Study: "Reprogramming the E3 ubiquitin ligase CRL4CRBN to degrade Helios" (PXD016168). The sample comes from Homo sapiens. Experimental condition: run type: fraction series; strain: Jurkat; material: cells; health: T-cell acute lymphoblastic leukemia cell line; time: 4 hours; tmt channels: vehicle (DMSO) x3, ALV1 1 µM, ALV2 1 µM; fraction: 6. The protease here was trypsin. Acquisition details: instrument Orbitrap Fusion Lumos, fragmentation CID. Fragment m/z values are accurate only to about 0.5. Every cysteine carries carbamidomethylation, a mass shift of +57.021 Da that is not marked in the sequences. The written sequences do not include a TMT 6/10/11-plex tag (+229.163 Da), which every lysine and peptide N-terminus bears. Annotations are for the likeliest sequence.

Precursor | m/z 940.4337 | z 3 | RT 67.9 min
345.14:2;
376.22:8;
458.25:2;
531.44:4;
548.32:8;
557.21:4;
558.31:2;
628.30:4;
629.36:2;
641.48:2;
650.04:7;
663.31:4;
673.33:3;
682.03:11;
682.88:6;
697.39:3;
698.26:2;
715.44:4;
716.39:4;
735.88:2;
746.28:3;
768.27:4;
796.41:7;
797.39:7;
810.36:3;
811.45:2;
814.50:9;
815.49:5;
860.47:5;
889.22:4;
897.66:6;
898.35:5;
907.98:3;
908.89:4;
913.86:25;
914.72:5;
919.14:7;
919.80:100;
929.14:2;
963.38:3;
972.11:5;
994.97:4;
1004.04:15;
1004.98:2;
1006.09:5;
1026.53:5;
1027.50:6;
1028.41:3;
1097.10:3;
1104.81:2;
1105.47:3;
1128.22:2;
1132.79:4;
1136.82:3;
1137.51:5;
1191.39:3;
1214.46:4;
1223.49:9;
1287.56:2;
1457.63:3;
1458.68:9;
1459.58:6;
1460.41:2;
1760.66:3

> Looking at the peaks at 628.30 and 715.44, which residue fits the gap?
Gap: 87.14 | Match: serine (S) | Residue mass: 87.03

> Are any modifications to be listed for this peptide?
Yes. Modification entry: oxidation on M18.

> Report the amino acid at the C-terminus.
Lysine (K).

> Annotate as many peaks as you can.
y1 at 376.22, y3 at 548.32, y4 at 663.31, y5 at 810.36, y10++ at 682.03, b1 at 345.14, b2 at 458.25, b3 at 557.21, b4 at 628.30, b5 at 715.44, b6 at 814.50, b8 at 1026.53, b12 at 1457.63, y9-H2O at 1287.56, b5-H2O at 697.39, b6-H2O at 796.41, b6 iso1 at 815.49

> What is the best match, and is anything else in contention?
DLVASVPDMQGDGEDNHM(+15.99)DGDK 99%

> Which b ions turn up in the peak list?
b1, b2, b3, b4, b5, b6, b8 and b12.

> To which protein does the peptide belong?
Dr1-associated corepressor (DRAP1, Q14919), residues 85 to 106.